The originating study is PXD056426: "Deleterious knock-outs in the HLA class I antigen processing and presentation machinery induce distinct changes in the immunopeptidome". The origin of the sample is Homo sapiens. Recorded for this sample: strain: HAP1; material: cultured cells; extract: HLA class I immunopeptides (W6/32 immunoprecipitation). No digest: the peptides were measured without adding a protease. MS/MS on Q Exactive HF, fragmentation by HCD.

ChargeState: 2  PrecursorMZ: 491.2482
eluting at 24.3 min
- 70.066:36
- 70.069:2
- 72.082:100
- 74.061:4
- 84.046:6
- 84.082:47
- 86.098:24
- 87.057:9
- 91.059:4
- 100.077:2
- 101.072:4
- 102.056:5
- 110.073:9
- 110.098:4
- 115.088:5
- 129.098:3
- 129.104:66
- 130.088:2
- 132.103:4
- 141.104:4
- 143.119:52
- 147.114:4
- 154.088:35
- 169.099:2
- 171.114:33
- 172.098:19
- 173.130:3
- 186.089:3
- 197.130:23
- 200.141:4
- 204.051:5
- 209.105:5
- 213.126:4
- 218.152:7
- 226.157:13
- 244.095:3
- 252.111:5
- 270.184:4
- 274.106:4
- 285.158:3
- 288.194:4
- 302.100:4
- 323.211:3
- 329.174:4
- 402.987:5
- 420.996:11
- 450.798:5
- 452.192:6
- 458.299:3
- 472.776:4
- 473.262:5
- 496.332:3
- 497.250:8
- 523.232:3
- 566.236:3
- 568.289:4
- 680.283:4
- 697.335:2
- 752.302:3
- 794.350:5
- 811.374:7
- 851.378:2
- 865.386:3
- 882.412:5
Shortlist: {"VANEAHNNL": 0.99}
Theoretical neutral mass: 980.4676 Da | Precursor mass error: +14.5 ppm | Intensity explained: 42% | Species: Homo sapiens | Neutral mass: 980.482 Da | Order not fixed by the main ion series: H6-N8
Peak annotations: 132.103 = y1 | 497.250 = y4 | 568.289 = y5 | 697.335 = y6 | 811.374 = y7 | 882.412 = y8 | 171.114 = b2 | 285.158 = b3 | 794.350 = y7-NH3 | 865.386 = y8-NH3 | 143.119 = a2 | 452.192 = int. NEAH | 72.082 = immonium V | 84.046 = immonium E-H2O | 86.098 = immonium L/I | 87.057 = immonium N | 102.056 = immonium E | 110.073 = immonium H